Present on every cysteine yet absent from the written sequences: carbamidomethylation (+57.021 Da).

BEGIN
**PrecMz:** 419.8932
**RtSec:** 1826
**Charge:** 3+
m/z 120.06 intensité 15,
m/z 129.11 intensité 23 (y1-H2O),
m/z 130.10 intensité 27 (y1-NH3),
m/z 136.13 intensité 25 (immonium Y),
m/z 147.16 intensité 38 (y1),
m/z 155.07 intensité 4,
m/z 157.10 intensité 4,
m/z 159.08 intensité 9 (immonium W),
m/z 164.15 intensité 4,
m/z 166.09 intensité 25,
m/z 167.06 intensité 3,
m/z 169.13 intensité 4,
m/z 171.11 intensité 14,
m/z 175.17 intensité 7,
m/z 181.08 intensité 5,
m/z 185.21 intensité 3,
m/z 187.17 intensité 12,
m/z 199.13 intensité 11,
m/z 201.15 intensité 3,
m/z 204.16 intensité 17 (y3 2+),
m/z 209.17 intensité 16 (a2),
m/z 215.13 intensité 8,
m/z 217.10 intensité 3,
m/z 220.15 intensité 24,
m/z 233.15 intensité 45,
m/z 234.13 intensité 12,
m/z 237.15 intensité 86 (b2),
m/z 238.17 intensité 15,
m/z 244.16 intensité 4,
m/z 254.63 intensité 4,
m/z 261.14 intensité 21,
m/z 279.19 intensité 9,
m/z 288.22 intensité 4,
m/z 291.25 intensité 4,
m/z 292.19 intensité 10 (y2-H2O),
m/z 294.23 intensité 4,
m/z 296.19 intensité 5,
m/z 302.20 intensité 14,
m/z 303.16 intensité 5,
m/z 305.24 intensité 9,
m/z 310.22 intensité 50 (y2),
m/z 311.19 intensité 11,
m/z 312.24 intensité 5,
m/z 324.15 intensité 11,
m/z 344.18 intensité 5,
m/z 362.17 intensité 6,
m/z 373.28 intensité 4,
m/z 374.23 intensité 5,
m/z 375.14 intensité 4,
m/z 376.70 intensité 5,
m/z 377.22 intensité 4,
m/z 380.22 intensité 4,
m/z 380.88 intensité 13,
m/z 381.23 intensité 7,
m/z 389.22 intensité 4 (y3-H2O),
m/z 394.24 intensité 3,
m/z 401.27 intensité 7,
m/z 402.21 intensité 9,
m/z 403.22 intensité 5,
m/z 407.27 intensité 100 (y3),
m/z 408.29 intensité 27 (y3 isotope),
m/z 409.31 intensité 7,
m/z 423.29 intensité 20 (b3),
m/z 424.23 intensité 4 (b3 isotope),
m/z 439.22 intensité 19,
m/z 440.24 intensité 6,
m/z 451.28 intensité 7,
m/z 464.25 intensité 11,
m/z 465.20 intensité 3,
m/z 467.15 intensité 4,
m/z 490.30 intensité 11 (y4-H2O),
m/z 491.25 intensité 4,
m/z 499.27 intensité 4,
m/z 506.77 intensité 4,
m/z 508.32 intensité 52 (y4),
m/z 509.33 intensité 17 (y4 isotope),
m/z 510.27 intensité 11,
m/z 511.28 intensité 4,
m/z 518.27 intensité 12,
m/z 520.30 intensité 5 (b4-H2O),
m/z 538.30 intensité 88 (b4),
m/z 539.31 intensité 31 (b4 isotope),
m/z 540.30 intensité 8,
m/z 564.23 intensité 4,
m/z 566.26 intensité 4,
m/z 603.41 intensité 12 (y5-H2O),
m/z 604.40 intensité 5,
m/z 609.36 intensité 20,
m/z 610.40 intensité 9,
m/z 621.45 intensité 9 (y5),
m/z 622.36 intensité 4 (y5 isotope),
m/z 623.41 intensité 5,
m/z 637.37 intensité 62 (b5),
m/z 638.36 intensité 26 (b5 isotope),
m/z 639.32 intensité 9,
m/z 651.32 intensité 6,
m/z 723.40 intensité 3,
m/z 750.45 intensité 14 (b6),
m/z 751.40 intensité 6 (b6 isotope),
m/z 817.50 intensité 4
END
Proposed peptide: VHWDVLTPYK [very strong, 99%]
Mods: none
Calculated mass: 1256.6554 Da
Matched intensity: 57%
Protein's organism: Nitrosopumilus maritimus
Order taken from the database: V1-H2

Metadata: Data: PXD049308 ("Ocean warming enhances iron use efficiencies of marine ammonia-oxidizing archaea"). This sample is of Nitrosopumilus maritimus SCM1 origin. Conditions of this sample: strain: SCM1; material: whole cells; medium: trace metal clean medium with 1 mM ammonia. Protease used: trypsin. The mass spectrometer was Orbitrap Fusion. The fragment scans are low resolution (about ±0.5 m/z).